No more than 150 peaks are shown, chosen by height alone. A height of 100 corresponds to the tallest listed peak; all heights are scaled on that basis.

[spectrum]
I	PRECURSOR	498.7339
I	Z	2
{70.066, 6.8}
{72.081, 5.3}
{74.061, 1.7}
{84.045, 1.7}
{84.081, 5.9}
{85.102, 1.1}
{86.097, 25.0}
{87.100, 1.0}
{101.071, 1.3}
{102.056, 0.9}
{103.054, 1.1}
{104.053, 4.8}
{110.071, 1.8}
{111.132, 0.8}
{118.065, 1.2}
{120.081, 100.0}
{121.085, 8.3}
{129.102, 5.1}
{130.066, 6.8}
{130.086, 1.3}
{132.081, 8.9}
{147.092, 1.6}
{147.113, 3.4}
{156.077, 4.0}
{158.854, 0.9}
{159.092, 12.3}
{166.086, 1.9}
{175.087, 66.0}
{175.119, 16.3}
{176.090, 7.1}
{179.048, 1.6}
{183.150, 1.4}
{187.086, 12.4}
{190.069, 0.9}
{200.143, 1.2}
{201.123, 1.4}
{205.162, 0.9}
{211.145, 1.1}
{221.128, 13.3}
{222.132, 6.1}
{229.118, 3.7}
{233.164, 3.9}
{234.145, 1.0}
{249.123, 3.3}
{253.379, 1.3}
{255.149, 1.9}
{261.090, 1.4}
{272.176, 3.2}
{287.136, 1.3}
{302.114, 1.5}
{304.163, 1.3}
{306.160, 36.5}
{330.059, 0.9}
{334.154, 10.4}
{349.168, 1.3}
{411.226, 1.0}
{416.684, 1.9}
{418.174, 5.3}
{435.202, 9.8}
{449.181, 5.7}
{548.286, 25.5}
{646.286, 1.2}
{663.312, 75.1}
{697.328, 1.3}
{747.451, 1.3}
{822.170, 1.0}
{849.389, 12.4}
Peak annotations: 84.045 imm E-18, 86.097 imm L/I, 87.100 imm L/I 13C, 102.056 imm E, 104.053 imm M, 120.081 imm F, 121.085 imm F 13C, 159.092 imm W, 175.119 y1, 201.123 int(DI-28), 229.118 int(DI), 261.090 int(ME), 287.136 y2-17, 302.114 int(WD), 304.163 y2, 306.160 a2, 334.154 b2, 416.684 y6-17^2+, 418.174 y3-17, 435.202 y3, 449.181 b3, 548.286 y4, 646.286 y5-17, 663.312 y5, 849.389 y6
Sequence: FWDIMER (secure)
Elemental formula: C46H65N11O12S
Monoisotopic mass: 995.4535 Da
Mass error: -0.2 ppm
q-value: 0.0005
Species: Nematostella vectensis
Residues the ladder does not order: none

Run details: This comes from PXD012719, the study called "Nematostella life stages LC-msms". Sampled organism(s): Nematostella vectensis. Digestion enzyme: trypsin. Instrument: Q Exactive. Fragment m/z values are singly charged equivalents where a charge could be assigned, and as recorded otherwise.